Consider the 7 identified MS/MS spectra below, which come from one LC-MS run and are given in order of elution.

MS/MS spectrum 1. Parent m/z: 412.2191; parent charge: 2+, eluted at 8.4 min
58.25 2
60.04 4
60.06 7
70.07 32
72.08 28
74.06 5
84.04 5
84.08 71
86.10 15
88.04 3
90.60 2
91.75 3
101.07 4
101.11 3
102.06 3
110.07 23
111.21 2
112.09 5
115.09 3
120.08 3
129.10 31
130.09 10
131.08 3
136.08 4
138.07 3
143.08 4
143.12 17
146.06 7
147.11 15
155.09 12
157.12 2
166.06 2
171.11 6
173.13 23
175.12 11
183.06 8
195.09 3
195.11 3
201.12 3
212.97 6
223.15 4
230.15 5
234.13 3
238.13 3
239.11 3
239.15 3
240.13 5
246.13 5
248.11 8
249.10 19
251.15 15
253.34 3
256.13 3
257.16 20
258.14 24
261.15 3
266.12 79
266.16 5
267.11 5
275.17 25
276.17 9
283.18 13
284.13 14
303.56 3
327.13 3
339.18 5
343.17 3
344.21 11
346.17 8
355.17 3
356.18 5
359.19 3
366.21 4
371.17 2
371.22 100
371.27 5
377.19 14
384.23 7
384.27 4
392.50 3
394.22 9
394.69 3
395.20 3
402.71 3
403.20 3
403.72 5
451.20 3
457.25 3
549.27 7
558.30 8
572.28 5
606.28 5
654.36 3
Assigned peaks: a1 at 60.04, Q-NH3 immonium at 84.04, K-NH3 immonium at 84.08, L/I immonium at 86.10, Q immonium at 101.07, K immonium at 101.11, y1-H2O at 129.10, y1-NH3 at 130.09, Y immonium at 136.08, y1 at 147.11, b2 at 201.12, a3 at 230.15, b3-H2O at 240.13, y3-H2O at 257.16, b3 at 258.14, y3 at 275.17, b5 at 549.27
Best candidate: SLGYQGAK
Probability: 0.90

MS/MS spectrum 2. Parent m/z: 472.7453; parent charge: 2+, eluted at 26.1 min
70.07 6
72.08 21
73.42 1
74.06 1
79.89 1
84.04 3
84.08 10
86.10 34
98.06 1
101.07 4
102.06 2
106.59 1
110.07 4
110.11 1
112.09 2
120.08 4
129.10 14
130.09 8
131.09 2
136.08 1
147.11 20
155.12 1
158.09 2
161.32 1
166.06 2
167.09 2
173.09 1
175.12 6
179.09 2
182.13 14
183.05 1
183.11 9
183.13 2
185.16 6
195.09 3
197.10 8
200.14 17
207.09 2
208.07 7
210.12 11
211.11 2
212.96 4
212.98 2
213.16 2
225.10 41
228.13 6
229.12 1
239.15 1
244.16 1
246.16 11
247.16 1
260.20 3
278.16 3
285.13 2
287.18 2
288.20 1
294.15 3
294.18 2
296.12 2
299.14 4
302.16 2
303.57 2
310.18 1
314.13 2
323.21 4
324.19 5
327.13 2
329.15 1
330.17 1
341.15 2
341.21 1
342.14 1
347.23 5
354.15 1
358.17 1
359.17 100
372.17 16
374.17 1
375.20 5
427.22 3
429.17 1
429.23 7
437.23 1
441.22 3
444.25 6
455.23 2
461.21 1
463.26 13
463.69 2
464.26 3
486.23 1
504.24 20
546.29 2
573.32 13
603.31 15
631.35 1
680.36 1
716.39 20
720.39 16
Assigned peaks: P immonium at 70.07, E-H2O immonium at 84.04, K-NH3 immonium at 84.08, L/I immonium at 86.10, E immonium at 102.06, H immonium at 110.07, F immonium at 120.08, y1-H2O at 129.10, y1-NH3 at 130.09, y1 at 147.11, a2 at 197.10, b2-H2O at 207.09, b2 at 225.10, y2 at 260.20, y5-H2O++ at 278.16, PES-H2O internal at 296.12, PES internal at 314.13, y3 at 347.23, b3-H2O at 354.15, b3 at 372.17, FPE internal at 374.17, PESL internal at 427.22, y7++ at 429.23, FPES internal at 461.21, y5 at 573.32, y6 at 720.39
Best candidate: SHFPESLK
Probability: 0.99

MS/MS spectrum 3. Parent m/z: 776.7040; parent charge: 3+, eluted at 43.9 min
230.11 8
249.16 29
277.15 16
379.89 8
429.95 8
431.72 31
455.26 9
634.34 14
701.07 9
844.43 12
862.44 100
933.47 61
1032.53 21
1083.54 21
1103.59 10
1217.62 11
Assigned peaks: TQ internal at 230.11, a2 at 249.16, b2 at 277.15, y8++ at 431.72, y6 at 634.34, y8-H2O at 844.43, y8 at 862.44, y9 at 933.47, y10 at 1032.53, y11 at 1103.59, y13 at 1217.62
Best candidate: YLSSASSGETQGGAVAPMTGTVEK
Probability: 0.90

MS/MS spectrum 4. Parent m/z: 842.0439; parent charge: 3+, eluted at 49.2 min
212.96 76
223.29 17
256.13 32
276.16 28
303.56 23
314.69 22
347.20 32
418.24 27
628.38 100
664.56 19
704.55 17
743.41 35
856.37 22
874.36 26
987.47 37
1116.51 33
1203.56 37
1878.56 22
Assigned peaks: b3-H2O at 256.13, y2 at 276.16, y6++ at 314.69, y3 at 347.20, y4 at 418.24, y6 at 628.38, y7 at 743.41, b8-H2O at 856.37, b8 at 874.36, y9 at 987.47, y10 at 1116.51, y11 at 1203.56
Best candidate: SSVQEEDVSTATSSEDEDPLAATR
Probability: 0.90

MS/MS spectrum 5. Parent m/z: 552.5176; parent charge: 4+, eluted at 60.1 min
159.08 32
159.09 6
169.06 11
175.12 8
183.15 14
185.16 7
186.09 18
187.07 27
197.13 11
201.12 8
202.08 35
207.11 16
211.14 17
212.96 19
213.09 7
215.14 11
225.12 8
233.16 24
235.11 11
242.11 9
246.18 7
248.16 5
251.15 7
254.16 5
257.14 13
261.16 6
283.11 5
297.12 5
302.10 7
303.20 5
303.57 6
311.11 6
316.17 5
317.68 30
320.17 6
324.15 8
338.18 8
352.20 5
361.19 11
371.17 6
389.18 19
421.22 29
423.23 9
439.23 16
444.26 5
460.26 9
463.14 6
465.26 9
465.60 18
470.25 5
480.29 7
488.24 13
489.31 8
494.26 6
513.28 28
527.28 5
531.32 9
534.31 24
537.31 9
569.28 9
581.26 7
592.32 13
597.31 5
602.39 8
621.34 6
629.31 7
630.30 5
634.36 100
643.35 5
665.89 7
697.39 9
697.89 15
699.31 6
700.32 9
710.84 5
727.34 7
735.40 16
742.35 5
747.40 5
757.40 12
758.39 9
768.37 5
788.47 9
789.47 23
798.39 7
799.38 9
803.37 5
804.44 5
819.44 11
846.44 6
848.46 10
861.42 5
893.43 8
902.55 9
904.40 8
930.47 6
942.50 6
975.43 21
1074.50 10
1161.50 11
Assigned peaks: a2 at 159.08, b2-H2O at 169.06, b2 at 187.07, y3++ at 197.13, PGS internal at 242.11, y2 at 246.18, b3 at 302.10, y6++ at 317.68, PGSF internal at 389.18, y4 at 480.29, y5 at 537.31, b11++ at 581.26, y6 at 634.36, y8 at 819.44, y9-NH3 at 930.47, b11 at 1161.50
Best candidate: GEDGYGFHLNAVQGQPGSFVK
Probability: 0.90

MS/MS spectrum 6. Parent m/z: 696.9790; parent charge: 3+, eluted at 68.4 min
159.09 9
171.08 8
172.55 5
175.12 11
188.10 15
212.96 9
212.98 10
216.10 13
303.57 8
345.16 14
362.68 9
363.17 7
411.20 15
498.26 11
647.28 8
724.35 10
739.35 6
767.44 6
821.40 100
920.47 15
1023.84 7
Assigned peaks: W immonium at 159.09, y1 at 175.12, a2 at 188.10, b2 at 216.10, b3-H2O at 345.16, y5++ at 362.68, b3 at 363.17, y6++ at 411.20, y3 at 498.26, y5 at 724.35, y6 at 821.40, y7 at 920.47
Best candidate: NTFWDVDGSM[Oxidation]VPPEWHR
Probability: 0.90

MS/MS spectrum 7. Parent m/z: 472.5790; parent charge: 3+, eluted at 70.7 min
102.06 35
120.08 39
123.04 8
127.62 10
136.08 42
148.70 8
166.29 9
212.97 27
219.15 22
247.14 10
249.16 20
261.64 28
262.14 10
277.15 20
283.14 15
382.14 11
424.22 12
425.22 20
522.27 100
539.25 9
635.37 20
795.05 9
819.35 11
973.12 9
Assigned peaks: E immonium at 102.06, F immonium at 120.08, Y immonium at 136.08, FV-CO internal at 219.15, FV internal at 247.14, a2 at 249.16, y4++ at 261.64, b2 at 277.15, b3 at 424.22, y3 at 425.22, y4 at 522.27
Best candidate: YIFVELEPYSR
Probability: 0.90

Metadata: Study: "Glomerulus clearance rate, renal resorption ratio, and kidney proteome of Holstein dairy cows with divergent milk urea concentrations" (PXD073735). The analysed material came from Bos taurus. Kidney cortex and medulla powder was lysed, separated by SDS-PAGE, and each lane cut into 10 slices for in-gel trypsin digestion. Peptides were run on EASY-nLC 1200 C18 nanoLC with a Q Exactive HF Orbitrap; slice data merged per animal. Sample conditions: strain: German Holstein; material: kidney cortex and medulla; medium: total mixed ration, 15% crude protein. Peptides were generated by digestion with trypsin. The instrument used was Q Exactive HF.